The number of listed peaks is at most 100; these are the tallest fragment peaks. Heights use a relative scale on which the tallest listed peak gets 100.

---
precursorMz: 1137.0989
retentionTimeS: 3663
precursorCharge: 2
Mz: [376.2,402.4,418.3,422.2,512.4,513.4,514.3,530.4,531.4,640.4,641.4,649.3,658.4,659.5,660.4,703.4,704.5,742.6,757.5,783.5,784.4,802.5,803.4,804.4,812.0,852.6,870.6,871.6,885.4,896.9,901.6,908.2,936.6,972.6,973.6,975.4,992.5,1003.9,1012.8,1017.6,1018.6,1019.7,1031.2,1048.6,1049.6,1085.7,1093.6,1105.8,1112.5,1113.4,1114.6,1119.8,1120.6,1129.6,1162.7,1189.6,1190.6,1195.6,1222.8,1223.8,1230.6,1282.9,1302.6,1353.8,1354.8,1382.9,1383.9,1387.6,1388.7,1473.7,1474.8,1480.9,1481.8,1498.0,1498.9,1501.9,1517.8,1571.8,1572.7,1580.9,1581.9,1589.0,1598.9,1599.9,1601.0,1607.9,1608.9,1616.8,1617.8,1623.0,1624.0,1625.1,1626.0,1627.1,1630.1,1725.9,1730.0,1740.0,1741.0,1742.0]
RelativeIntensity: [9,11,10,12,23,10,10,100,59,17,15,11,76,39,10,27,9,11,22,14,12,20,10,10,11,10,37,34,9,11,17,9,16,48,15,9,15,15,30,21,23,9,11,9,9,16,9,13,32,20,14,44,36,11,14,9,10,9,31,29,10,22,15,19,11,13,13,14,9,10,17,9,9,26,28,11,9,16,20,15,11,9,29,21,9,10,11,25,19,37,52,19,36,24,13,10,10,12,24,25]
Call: SYGLLDQNTYTFLVKPTANK
Estimated probability: 0.99
PTMs: none
Molecular formula: C104H161N25O32
Calculated monoisotopic mass: 2272.1739 Da
Precursor error: +4.1 ppm
Explained intensity: 25%
Source protein: Large ribosomal subunit protein uL23 (rplW, U1ETM8)
Species: Cutibacterium granulosum
Order taken from the database: Y2-L5, Q7-N8, Y10-T11, P16-K20
Assigned peaks:
530.4 y5
658.4 y6
757.5 y7
870.6 y8
1017.6 y9
1382.9 y12
1740.0 y15
1093.6 y19 2+
649.3 b6
992.5 b9
640.4 y6-H2O
852.6 y8-H2O
1607.9 y14-NH3
975.4 b9-NH3
1598.9 b14-NH3
1725.9 b15-H2O
659.5 y6 M+1
1383.9 y12 M+1
1599.9 b14-NH3 M+1
1608.9 y14-NH3 M+1

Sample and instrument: The sample derives from Cutibacterium granulosum DSM 20700. Digestion protease: trypsin. Setup: Orbitrap Fusion Lumos, CID. MS2 resolution: low (0.5 m/z tolerance).